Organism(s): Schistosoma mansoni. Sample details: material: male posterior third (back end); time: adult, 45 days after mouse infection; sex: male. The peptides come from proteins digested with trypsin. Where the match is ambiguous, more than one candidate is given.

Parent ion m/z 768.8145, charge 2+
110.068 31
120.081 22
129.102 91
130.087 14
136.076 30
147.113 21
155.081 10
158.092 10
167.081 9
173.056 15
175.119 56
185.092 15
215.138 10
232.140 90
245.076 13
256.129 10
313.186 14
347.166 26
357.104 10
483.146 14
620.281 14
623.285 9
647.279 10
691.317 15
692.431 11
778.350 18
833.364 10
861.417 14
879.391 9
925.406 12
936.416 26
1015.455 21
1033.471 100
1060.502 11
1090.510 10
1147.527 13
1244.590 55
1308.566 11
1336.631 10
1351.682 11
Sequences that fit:
#1 DGSDEPGTSAC[+57.0215]LN[+0.9840]GR	99%
PTMs: carbamidomethylation on C11 and deamidation on N13
Elemental formula: C58H93N19O28S
Calculated mass: 1535.6158 Da
Error: -0.9 ppm
Explained intensity: 49%
Cleavages seen: 10 of 14
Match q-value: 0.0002
From protein: Glucosidase 2 subunit beta (A0A3Q0KLU8)
Protein positions: 64-78
Order not shown by the fragments: D1-G2, S3-E5, C11-L12
Matched peaks: 175.119 (y1), 232.140 (y2), 347.166 (y3), 620.281 (y5), 691.317 (y6), 778.350 (y7), 879.391 (y8), 936.416 (y9), 1033.471 (y10), 173.056 (b2), 158.092 (y1-NH3), 1015.455 (y10-H2O), 357.104 (b4-H2O), 155.081 (PG internal), 245.076 (DE internal), 256.129 (PGT internal)